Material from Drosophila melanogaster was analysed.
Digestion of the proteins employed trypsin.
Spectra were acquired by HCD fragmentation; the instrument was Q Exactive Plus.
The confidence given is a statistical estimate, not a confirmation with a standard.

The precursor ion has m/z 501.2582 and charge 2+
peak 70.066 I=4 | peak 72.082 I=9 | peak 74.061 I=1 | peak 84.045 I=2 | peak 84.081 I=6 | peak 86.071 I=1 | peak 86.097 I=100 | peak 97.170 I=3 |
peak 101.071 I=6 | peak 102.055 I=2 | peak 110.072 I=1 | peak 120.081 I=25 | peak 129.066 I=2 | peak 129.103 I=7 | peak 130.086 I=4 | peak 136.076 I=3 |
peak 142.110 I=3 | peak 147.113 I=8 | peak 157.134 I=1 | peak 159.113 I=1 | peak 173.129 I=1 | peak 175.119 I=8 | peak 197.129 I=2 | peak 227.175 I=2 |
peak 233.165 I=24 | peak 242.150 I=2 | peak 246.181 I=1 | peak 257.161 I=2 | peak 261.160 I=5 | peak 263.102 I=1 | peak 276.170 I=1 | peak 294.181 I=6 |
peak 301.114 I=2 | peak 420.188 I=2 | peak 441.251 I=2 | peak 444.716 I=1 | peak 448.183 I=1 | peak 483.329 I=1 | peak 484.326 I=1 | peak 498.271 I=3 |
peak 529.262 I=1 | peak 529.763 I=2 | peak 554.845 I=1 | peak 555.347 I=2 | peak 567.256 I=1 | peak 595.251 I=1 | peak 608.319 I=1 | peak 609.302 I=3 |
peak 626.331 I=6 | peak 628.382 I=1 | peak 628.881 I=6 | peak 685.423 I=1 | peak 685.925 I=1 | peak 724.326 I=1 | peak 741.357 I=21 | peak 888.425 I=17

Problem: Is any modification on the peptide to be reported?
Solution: No reportable modification.

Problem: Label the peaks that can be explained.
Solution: 147.113 y1; 294.181 y2; 441.251 y3; 498.271 y4; 626.331 y5; 741.357 y6; 888.425 y7; 444.716 y7^2; 261.160 b2; 129.103 y1-H2O; 130.086 y1-NH3; 276.170 y2-H2O; 609.302 y5-NH3; 724.326 y6-NH3; 233.165 a2; 263.102 FD internal; 301.114 DQG internal; 448.183 FDQG internal; 84.045 Q-NH3 immonium; 84.081 K-NH3 immonium; 86.097 L/I immonium; 101.071 Q immonium; 120.081 F immonium

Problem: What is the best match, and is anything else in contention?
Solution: IFDQGFFK - firm

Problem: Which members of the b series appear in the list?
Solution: b2.